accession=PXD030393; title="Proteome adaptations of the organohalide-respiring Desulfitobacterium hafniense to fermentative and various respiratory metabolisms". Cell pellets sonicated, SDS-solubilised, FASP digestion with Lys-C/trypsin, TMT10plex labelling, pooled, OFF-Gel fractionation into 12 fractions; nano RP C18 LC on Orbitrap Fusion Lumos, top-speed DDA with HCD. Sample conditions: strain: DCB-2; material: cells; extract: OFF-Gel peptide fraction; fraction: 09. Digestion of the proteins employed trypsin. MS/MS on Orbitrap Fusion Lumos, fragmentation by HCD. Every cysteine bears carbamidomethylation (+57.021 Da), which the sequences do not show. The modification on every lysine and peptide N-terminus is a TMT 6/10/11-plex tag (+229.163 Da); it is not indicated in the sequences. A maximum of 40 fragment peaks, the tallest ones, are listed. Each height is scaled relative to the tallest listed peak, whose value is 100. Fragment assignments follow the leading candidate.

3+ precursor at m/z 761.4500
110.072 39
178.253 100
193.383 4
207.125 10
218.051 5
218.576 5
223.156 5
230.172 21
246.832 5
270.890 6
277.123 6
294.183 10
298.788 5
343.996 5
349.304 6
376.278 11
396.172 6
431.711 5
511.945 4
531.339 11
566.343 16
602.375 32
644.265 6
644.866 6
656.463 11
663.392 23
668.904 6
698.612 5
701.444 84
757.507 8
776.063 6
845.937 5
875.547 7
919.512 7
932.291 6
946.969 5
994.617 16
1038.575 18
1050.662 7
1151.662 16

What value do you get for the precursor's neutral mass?
2281.328 Da, the result of (m/z minus 1.00728) times 3.

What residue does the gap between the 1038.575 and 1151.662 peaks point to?
Between the peaks lies a gap of 113.087, matching leucine or isoleucine (L/I), for which the residue mass is 113.084.

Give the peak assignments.
376.28: y1
663.39: y4
875.55: y6
1038.58: y7
1151.66: y8
644.87: y9 2+
531.34: b3
602.38: b4
701.44: b5
994.62: b8
566.34: b9 2+
277.12: internal LM[+31.9898]
294.18: internal VPP
110.07: imm H
230.17: intact tag

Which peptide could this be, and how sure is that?
  LSTAVPPVHLM[+31.9898]IVGTEK (prob. 90%)

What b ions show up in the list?
b3, b4, b5, b8 and b9.